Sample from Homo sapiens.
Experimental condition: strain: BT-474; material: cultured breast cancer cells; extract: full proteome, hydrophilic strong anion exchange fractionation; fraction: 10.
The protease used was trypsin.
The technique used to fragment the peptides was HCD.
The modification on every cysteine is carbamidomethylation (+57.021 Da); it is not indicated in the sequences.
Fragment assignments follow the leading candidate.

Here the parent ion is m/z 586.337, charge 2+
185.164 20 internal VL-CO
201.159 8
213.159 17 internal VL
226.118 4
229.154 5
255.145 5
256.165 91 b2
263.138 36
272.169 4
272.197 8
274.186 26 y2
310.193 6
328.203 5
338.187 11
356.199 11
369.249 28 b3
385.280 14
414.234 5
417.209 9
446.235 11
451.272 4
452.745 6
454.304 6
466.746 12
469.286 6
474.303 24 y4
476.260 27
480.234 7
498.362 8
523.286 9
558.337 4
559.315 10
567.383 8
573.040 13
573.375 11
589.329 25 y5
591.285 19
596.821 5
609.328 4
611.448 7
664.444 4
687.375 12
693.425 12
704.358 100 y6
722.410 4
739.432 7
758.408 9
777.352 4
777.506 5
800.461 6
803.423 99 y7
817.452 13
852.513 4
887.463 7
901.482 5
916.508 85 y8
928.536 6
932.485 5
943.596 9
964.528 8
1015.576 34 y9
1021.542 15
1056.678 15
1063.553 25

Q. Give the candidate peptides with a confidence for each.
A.
1) (carb)-IVLVDDSIVR - 0.99

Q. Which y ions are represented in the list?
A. y2, y4, y5, y6, y7, y8 and y9.

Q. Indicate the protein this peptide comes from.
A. Amidophosphoribosyltransferase (PPAT, Q06203), residues 385 to 394.

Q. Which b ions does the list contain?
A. b2 and b3.